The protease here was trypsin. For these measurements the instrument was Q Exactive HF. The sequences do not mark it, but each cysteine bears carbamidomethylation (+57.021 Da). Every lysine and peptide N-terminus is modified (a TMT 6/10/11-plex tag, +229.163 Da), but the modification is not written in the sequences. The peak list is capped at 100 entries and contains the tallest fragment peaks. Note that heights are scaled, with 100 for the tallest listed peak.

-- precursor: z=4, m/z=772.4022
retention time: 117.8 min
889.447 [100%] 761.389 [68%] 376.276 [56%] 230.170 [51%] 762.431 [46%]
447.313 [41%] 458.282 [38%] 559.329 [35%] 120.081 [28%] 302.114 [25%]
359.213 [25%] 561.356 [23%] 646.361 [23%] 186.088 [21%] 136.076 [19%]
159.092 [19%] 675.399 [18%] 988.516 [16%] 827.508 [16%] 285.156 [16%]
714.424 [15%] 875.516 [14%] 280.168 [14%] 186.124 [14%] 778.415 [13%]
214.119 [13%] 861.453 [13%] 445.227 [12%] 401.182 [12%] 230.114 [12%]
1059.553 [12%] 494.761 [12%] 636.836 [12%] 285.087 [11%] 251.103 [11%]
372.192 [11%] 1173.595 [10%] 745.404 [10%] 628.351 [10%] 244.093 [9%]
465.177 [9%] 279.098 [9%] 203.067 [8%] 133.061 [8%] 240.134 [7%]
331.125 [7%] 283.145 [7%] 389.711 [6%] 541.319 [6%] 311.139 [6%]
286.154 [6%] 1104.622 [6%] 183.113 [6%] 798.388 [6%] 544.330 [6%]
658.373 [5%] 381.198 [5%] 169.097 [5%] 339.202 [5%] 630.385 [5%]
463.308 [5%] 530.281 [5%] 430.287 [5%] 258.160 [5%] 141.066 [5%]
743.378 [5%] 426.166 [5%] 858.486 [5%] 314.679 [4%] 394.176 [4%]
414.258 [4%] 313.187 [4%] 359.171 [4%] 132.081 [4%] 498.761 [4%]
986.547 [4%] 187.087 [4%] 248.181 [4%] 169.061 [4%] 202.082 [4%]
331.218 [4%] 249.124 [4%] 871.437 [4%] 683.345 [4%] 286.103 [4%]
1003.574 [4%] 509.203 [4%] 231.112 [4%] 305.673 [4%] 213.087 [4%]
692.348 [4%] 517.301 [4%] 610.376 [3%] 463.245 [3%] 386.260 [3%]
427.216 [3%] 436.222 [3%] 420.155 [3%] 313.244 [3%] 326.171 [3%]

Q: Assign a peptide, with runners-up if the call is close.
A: EVTSDQVANVVWDYFTQLSNNAK (confidence 99%)

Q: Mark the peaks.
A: 120.081 (immonium F), 136.076 (immonium Y), 159.092 (immonium W), 186.088 (internal AN), 186.124 (internal NV-CO), 202.082 (internal SN), 203.067 (internal SD), 214.119 (internal NV), 230.114 (internal TQ), 230.170 (tag ion), 231.112 (internal FT-H2O), 244.093 (internal DQ), 249.124 (internal FT), 251.103 (internal DY-CO), 258.160 (internal VW-CO), 279.098 (internal DY), 283.145 (internal YF-CO), 285.156 (internal VAN), 286.154 (internal VW), 302.114 (internal WD), 311.139 (internal YF), 313.187 (internal NVV), 331.125 (internal SDQ), 331.218 (a1), 359.213 (b1), 376.276 (y1), 401.182 (internal VWD), 426.166 (internal DYF), 430.287 (a2), 447.313 (y2), 458.282 (b2), 465.177 (internal WDY), 541.319 (b3-H2O), 544.330 (y3-NH3), 559.329 (b3), 561.356 (y3), 628.351 (b4-H2O), 646.361 (b4), 658.373 (y4-NH3), 675.399 (y4), 743.378 (b5-H2O), 745.404 (y5-NH3), 761.389 (b5), 762.431 (y5), 858.486 (y6-NH3), 861.453 (a6), 871.437 (b6-H2O), 875.516 (y6), 889.447 (b6), 986.547 (y7-NH3), 988.516 (b7), 1003.574 (y7), 1059.553 (b8), 1104.622 (y8), 1173.595 (b9)

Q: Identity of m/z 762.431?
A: For m/z 762.431, the assignment is y5: the last 5 residues (SNNAK), charge 1+.

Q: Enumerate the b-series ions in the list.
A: b1, b2, b3, b4, b5, b6, b7, b8 and b9.